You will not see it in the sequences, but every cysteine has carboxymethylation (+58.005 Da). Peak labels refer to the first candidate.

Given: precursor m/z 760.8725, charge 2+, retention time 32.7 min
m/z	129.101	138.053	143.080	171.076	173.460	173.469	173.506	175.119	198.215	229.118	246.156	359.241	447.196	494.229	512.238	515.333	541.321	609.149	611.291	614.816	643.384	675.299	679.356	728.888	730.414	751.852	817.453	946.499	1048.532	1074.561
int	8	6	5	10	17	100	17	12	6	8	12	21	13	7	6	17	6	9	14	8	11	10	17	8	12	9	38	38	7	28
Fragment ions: 175.119 (y(1)), 246.156 (y(2)), 359.241 (y(3)), 515.333 (y(5)), 643.384 (y(6)), 730.414 (y(7)), 817.453 (y(8)), 946.499 (y(9)), 1074.561 (y(10)), 611.291 (y(11) 2+), 229.118 (b(2)), 447.196 (b(4)), 751.852 (parent-H2O 2+)
Proposed sequence: LDAM[Oxidation]QESSQGVLAR (secure, 99%)
PTMs: oxidation on M4
Theoretical neutral mass: 1519.7301 Da
Precursor error: +0.3 ppm
Cleavages seen: 11 of 13
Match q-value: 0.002
Protein match: BPI fold containing family B member 1 (BPIFB1, A0A4X1T1S8)
Organism: Sus scrofa
Observed mass: 1519.730 Da
Specificity: one end was not made by the enzyme
Order not shown by the fragments: L1-D2, G10-V11

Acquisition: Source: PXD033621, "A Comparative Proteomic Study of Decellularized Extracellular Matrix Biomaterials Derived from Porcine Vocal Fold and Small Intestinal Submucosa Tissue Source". The sample originates from Sus scrofa. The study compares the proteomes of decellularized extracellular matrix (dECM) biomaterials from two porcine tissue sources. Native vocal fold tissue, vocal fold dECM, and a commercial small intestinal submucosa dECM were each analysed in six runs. Sample conditions: material: vocal fold; treatment: decellularized. The sample was digested using trypsin. Instrument for these spectra: Orbitrap Fusion.